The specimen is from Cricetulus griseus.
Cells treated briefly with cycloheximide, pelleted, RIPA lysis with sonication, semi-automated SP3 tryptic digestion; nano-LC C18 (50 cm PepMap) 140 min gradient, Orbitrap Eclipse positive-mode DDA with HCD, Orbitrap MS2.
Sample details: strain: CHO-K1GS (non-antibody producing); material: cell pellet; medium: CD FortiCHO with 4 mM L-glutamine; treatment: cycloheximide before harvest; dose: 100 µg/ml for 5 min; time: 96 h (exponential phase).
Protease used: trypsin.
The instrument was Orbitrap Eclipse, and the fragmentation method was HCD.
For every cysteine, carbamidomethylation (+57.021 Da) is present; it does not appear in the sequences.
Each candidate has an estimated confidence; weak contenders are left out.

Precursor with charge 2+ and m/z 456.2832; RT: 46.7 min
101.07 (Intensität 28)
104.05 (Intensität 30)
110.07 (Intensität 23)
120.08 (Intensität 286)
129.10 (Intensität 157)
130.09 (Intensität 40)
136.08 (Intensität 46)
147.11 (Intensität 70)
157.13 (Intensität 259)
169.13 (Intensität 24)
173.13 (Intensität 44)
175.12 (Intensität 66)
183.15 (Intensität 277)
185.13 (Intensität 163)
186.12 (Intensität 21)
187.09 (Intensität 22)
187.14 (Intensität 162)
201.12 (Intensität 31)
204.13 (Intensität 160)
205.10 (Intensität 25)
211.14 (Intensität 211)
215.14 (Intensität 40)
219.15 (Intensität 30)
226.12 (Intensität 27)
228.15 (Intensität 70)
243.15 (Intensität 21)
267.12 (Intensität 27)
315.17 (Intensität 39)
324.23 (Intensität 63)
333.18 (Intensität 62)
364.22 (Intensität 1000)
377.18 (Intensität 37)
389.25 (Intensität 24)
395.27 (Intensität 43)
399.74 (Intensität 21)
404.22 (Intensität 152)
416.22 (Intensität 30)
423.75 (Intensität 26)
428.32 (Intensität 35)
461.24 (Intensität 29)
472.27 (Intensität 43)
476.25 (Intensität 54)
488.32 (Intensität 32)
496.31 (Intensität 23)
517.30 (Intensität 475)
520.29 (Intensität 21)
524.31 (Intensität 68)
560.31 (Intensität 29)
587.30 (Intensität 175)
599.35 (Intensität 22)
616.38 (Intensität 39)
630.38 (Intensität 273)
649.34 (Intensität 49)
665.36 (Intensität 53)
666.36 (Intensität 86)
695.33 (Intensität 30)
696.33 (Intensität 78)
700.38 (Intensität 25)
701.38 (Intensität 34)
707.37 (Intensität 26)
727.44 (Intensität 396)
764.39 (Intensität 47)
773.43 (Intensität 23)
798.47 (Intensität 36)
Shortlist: {"LAPLLAEGK": "99%"}
Mods: none | Molecular formula: C42H74N10O12 | Theoretical neutral mass: 910.5488 Da | Mass error: +3.4 ppm | Matched intensity: 66% | Cleavages seen: 8 of 8 | Measured neutral mass: 910.552 Da | Residues whose order the peaks leave open: none
Fragment annotation:
* 129.10 = y1-H2O
* 130.09 = y1-NH3
* 147.11 = y1
* 157.13 = a2
* 183.15 = internal PL-CO
* 185.13 = b2
* 186.12 = y2-H2O
* 204.13 = y2
* 211.14 = internal PL
* 315.17 = y3-H2O
* 324.23 = internal PLL
* 333.18 = y3
* 364.22 = y7 2+
* 395.27 = b4
* 399.74 = y8 2+
* 404.22 = y4
* 517.30 = y5
* 524.31 = internal PLLAE
* 630.38 = y6
* 727.44 = y7
* 798.47 = y8